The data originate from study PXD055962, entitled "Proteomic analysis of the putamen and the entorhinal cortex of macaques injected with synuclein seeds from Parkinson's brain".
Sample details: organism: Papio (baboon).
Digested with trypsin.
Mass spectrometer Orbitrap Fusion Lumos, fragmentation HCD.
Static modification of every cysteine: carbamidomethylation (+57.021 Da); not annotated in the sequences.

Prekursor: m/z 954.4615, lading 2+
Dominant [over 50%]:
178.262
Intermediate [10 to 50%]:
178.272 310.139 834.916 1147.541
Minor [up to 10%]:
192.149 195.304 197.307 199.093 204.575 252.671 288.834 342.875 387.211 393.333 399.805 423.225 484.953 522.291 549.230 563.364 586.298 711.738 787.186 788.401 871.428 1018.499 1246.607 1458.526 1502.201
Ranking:
* [Gln->pyro-Glu]-QQPPDLVEFAVDYFTR (confidence 0.90)
Formula: C89H126N20O27; Theoretical neutral mass: 1906.9101 Da; Intensity explained: 36%; Bond coverage: 7 of 15; Observed mass: 1906.908 Da
Explained peaks:
586.298,y(4)
871.428,y(7)
1018.499,y(8)
1147.541,y(9)
1246.607,y(10)
834.916,y(14)++
549.230,b(5)
310.139,internal-PPD
423.225,internal-PPDL
522.291,internal-PPDLV